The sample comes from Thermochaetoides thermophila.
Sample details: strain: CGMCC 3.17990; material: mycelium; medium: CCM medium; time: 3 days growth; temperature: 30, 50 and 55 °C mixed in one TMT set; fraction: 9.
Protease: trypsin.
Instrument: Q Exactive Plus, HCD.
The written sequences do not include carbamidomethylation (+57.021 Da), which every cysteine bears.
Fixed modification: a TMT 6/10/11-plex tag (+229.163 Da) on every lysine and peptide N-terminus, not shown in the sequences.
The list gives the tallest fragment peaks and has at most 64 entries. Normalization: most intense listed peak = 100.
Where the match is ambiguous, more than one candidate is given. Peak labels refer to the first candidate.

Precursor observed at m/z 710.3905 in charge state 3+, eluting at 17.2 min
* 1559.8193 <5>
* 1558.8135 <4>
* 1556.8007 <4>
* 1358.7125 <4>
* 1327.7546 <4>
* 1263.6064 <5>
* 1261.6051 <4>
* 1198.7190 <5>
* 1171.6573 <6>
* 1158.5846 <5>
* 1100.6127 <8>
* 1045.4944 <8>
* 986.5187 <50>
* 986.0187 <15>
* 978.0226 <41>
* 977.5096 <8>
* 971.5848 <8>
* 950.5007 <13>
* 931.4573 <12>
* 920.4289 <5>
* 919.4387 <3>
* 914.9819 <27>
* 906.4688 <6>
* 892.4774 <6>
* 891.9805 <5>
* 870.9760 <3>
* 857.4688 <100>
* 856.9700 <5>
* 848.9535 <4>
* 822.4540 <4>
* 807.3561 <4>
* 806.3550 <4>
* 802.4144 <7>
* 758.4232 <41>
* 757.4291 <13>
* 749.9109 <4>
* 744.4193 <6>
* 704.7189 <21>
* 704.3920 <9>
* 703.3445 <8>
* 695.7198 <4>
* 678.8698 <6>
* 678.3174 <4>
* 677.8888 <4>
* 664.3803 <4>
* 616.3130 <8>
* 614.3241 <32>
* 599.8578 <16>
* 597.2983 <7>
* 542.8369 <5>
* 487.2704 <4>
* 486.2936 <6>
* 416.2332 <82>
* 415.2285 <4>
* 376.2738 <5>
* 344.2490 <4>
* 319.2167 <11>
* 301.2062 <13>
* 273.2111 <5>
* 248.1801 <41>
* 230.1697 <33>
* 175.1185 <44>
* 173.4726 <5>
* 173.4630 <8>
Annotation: y(1) = 175.1185 | y(5) = 614.3241 | y(6) = 971.5848 | y(6)(2+) = 486.2936 | y(7)(2+) = 542.8369 | y(8) = 1198.7190 | y(8)(2+) = 599.8578 | y(9) = 1327.7546 | y(9)(2+) = 664.3803 | y(11)(2+) = 757.4291 | y(13)(2+) = 857.4688 | y(14)(2+) = 914.9819 | b(1) = 301.2062 | b(2) = 416.2332 | b(3) = 487.2704 | b(4) = 616.3130 | b(5) = 703.3445 | b(6) = 802.4144 | b(7) = 931.4573 | b(8) = 1045.4944 | b(9) = 1158.5846 | b(10)(2+) = 758.4232 | b(12)(2+) = 870.9760 | b(14)(2+) = 978.0226 | y(5)-NH3 = 597.2983 | y(13)-NH3(2+) = 848.9535 | y(14)-NH3(2+) = 906.4688 | b(10)-NH3(2+) = 749.9109 | a(1) = 273.2111 | prec-H2O(3+) = 704.3920 | prec-NH3(3+) = 704.7189 | whole tag = 230.1697
Ranking: {"AN[Deamidated]AESVENIKPQVDR": "firm, 99%"}
Mods: deamidation on N2; Formula: C85[13C]8H155N23[15N]2O31; Cleavages seen: 12 of 14; Protein match: Adenosylhomocysteinase (CTHT_0031560, G0S4M7); Residues: 316-330